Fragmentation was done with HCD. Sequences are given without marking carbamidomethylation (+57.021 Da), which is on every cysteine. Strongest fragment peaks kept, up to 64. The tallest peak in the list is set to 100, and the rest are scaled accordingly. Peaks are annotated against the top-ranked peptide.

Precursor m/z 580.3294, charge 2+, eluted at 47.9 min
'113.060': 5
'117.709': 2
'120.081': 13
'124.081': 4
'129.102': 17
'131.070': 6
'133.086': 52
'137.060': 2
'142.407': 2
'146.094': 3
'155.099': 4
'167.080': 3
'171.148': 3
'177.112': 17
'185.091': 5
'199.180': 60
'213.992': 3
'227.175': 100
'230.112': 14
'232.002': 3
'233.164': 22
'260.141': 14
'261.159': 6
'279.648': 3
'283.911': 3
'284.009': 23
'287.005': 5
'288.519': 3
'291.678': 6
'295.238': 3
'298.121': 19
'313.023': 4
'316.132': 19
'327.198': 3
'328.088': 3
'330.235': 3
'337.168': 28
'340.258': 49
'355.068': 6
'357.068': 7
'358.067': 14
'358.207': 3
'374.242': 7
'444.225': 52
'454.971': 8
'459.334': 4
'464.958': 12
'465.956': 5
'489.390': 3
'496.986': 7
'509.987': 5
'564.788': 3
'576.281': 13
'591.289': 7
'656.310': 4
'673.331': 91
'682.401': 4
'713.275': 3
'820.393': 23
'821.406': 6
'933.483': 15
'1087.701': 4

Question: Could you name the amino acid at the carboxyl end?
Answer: N (asparagine).

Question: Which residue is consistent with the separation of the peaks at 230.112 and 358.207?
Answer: The observed gap, 128.095, agrees with the residue mass of lysine (K), 128.095.

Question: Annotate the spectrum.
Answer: 120.08: imm(F), 167.08: int. PS-H2O, 185.09: int. PS, 199.18: a2, 227.18: b2, 230.11: y2, 233.16: int. LF-CO, 260.14: int. MK, 261.16: int. LF, 298.12: int. PSM-H2O, 316.13: int. PSM, 337.17: y6²⁺, 340.26: b3, 358.21: y3, 374.24: int. LLF, 444.23: int. PSMK, 576.28: y5, 656.31: y6-NH3, 673.33: y6, 820.39: y7, 933.48: y8

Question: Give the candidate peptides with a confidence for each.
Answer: {"LLLFPSMKPN": "99%"}